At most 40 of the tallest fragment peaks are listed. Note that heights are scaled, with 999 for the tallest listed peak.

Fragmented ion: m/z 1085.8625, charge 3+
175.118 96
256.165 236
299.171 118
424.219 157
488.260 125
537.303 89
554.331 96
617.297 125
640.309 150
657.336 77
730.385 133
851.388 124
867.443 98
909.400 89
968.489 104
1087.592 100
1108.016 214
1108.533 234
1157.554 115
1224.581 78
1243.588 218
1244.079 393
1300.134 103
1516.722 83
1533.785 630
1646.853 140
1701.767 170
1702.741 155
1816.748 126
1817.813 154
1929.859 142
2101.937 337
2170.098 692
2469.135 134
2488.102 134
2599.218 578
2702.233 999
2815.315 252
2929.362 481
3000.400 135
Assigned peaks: 175.118 y1; 256.165 b3; 299.171 internal-LAN; 424.219 b5-NH3; 488.260 y4; 537.303 b6-NH3; 554.331 b6; 617.297 y5; 640.309 b7-NH3; 657.336 b7; 730.385 y6; 851.388 y15^2; 867.443 y7; 968.489 y8; 1108.016 y20^2; 1157.554 y21^2; 1243.588 y23^2; 1244.079 y23^2+i; 1300.134 y24^2; 1701.767 y15; 1929.859 y17; 2101.937 y19; 2469.135 y23-NH3; 2599.218 y24; 2702.233 y25; 2815.315 y26; 2929.362 y27; 3000.400 y28
Leading candidate: AALANLCIGDVITAIDGENTSNMTHLEAQNR, 0.99
Modifications: none; Monoisotopic mass: 3254.5660 Da; Error: -0.1 ppm; Share of listed intensity explained: 70%; Bonds covered: 17 of 30; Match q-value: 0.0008; From protein: PDZ and LIM domain protein 1 (PDLIM1, O00151); Location: 39-69; Protein's organism: Homo sapiens; Observed mass: 3254.566 Da; Order not fixed by the main ion series: A1-L3, G9-D10, T13-A14, I15-D16, G17-M23, A28-N30

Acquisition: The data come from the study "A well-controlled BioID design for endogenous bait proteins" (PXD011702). organism=Homo sapiens. Recorded for this sample: strain: HCT116; material: cells; treatment: doxorubicin and biotin; dose: doxorubicin 1 µM; biotin 50 µM; time: 24 h; medium: McCoy's 5A with dialyzed FBS; extract: streptavidin enrichment of biotinylated proteins. Proteolytic enzyme: trypsin. The instrument was Q Exactive. Fragments with a clear isotope pattern were recalculated as singly charged ions.